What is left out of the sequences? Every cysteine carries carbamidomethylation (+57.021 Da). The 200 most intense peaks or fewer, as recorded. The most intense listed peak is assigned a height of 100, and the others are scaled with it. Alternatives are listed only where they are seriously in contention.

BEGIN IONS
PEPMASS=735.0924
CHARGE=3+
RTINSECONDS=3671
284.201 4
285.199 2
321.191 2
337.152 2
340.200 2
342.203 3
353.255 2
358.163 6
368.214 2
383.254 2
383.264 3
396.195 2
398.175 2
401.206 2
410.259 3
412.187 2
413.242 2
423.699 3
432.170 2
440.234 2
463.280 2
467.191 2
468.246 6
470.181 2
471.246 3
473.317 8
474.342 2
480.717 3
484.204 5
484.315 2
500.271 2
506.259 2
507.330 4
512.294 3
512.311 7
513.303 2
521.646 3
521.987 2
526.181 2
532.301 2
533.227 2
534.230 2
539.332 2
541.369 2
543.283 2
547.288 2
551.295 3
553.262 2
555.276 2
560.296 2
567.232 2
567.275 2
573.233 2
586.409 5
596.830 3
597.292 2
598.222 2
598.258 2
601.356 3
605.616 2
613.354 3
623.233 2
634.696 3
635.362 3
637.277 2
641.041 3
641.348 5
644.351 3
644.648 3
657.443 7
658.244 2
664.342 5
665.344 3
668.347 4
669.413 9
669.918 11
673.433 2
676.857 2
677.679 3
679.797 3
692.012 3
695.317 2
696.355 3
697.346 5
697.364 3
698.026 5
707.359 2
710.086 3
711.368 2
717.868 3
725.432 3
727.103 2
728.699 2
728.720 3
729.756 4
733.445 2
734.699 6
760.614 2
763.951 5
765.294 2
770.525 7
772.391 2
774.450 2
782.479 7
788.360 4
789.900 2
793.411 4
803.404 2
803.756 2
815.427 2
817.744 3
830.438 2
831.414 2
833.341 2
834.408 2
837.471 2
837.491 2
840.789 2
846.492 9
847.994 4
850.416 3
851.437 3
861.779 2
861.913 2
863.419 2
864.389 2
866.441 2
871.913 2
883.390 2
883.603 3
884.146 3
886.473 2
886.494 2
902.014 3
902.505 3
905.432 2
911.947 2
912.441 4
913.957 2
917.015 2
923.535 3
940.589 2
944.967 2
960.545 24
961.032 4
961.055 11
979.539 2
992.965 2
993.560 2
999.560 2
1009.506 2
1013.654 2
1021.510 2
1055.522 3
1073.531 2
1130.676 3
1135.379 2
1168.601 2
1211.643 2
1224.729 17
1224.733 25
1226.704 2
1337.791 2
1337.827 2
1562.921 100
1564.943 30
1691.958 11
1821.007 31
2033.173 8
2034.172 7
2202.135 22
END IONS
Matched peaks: y4 (473.32), y5 +I (586.41), y6 +A (657.44), y7 +I (770.53), y8 +I (883.60), y11 +PDE (1224.73), y12 +I (1337.83), y12 2+ (669.41), y13 2+ +Q (733.45), y14 +P (1562.92), y15 +E (1691.96), y15 2+ (846.49), y16 +E (1821.01), y17 2+ +V (960.55), y18 +I (2033.17), b3 +GII (284.20), b4 +V (383.26), b5 +E (512.31), b6 +E (641.35), b9 +PQI (979.54), y15-H2O 2+ (837.49), y16-H2O 2+ (902.01), y16-NH3 2+ (902.51), a5 (484.32), a6 (613.35), int(IVE) (342.20), int(VEE) (358.16), int(EPQI) (468.25), int(IVEE) (471.25), int(EEPQ) (484.20), y12 2+ isotope (669.92), y17 2+ isotope (961.06), y18 isotope (2034.17)
Peptide candidates:
1. GIIVEEPQIPDEIIAIVAKR (prob. 0.99)
Mods: none
Formula: C100H171N25O30
Explained intensity: 46%
Bond coverage: 13 of 19
Precursor neutral mass: 2202.255 Da
Residues the ladder does not order: G1-I2, P10-E12, V17-R20

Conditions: The material is from Chryseobacterium nematophagum. Sample details: material: culture supernatant (secreted proteins); genotype: wild type; time: overnight culture; extract: TCA precipitation. Cleavage enzyme: trypsin. The experiment used timsTOF HT as its mass spectrometer.